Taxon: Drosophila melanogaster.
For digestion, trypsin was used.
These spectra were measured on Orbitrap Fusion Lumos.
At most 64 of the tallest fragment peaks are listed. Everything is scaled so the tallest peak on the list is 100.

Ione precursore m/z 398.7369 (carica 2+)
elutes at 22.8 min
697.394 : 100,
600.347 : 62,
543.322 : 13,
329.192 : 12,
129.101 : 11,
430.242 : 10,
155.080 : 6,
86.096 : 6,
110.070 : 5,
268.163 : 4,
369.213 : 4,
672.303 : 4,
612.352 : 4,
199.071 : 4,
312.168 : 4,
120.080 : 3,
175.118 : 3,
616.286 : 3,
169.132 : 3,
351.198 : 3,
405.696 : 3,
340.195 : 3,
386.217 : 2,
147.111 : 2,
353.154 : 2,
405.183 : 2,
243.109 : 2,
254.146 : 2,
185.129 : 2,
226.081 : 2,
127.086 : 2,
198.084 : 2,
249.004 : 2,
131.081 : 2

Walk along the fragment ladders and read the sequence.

For precursor m/z 398.7369 and charge 2+: neutral mass 795.459 Da.

y ladder as read from the C-terminus, with water plus a proton (19.018) as the base:
y1 175.118: +156.100 = R
y3 329.192: +154.074 = a gap (could be G + P, in either order)
y4 430.242: +101.050 = T
y5 543.322: +113.080 = L/I
y6 600.347: +57.025 = G
y7 697.394: +97.047 = P
Going from the last y ion to the whole peptide (MH+): 99.07 = V

Result: VPGLT(154.074 Da)R, incomplete where a mass is shown. L = Leu or Ile.

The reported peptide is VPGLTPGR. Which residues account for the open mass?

PG accounts for the 154.074 gap (calc. 154.074).
Peptide mass: 795.460 Da (calculated).

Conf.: 99%
Annotated peaks:
y1	175.118
y3	329.192
y4	430.242
y5	543.322
y6	600.347
y7	697.394
b3	254.146
y3-NH3	312.168
y7-H2O++	340.195
a2	169.132
internal PG-CO	127.086
internal PG	155.080
internal PGL	268.163
internal PGLT	369.213
imm(L/I)	86.096